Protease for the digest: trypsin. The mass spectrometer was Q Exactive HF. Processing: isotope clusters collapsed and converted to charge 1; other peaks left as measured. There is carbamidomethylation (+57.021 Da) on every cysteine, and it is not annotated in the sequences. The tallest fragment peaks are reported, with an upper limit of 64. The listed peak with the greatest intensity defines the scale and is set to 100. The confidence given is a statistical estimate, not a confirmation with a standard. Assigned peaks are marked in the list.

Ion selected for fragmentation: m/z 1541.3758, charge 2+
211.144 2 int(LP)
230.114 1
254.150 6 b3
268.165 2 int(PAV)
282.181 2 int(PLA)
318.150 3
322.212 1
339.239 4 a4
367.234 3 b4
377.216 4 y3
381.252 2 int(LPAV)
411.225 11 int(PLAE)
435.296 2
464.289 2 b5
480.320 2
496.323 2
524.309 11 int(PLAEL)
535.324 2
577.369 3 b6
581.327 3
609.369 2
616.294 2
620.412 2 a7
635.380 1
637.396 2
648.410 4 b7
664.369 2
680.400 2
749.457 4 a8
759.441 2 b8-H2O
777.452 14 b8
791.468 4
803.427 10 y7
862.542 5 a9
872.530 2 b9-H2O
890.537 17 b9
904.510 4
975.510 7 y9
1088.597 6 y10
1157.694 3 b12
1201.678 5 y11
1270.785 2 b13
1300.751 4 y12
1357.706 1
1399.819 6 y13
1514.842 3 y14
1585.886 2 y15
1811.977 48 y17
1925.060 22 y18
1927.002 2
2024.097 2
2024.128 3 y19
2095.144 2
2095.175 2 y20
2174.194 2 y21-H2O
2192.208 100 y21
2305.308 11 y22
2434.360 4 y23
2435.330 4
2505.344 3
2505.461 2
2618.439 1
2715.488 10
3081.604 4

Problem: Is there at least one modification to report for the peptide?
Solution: No, there is none to report.

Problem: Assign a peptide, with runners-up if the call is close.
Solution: GPVLPLAELPAVLPEADVVIIATPLTDTTR [99%]

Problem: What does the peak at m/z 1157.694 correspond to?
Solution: m/z 1157.694 = b12; the first 12 residues (GPVLPLAELPAV), charge 1+.